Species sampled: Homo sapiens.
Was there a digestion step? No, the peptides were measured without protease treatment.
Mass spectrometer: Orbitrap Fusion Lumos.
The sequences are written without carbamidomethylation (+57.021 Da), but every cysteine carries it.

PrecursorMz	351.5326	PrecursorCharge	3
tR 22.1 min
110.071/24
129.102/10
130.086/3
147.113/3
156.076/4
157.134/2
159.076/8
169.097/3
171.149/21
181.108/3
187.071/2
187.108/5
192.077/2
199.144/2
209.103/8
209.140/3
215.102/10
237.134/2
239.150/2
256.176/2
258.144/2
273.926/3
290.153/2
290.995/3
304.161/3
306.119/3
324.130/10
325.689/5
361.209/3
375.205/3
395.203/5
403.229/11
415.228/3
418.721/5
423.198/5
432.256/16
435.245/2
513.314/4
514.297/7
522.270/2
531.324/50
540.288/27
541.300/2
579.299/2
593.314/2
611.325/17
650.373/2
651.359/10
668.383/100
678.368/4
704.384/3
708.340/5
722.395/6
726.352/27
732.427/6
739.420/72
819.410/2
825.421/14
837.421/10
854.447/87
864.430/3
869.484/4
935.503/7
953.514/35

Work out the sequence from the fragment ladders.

From precursor m/z 351.5326 and charge 3+, the neutral mass comes to 1051.576 Da.

The y series goes from the C-terminus, and its starting value is water plus a proton (19.018):
y1 147.113: +128.095 = K
y3 432.256: +285.143 = a mass that would fit E + R, or V + W
y4 531.324: +99.068 = V
y5 668.383: +137.059 = H
y6 739.420: +71.037 = A
y7 854.447: +115.027 = D
y8 953.514: +99.067 = V
Last y ion to whole peptide (MH+): 99.07 = V

b series | from N-terminus | start H+ (1.007):
b2 199.144: +198.137 = possibly V + V
b? 522.270: +323.126 = a mass that would fit H + W

Reading, N- to C-terminus: VVDAHV[285.143]K (unresolved stretches are given as masses).

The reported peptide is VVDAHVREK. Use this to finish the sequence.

The gap of 285.143 is RE, calculated 285.144.
The whole peptide comes to 1051.577 Da, against 1051.576 measured.

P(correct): 99%
Interpreted peaks: y1 +K (147.113); y3 +RE (432.256); y4 +V (531.324); y5 +H (668.383); y6 +A (739.420); y7 +D (854.447); y8 +V (953.514); b2 +VV (199.144); b5 +DAH (522.270); y1-H2O (129.102); y1-NH3 (130.086); y2-H2O (258.144); y3-NH3 (415.228); y4-H2O (513.314); y4-NH3 (514.297); y5-H2O (650.373); y5-NH3 (651.359); y5-H2O(2+) (325.689); y6-NH3 (722.395); y6-H2O(2+) (361.209); y7-NH3 (837.421); y7-H2O(2+) (418.721); y8-H2O (935.503); a2 (171.149); internal DA-CO (159.076); internal AH-CO (181.108); internal DA (187.071); internal VD-CO (187.108); internal AH (209.103); internal HV-CO (209.140); internal VD (215.102); internal HV (237.134); internal VR (256.176); internal DAH (324.130); internal VDAH (423.198); H immonium (110.071)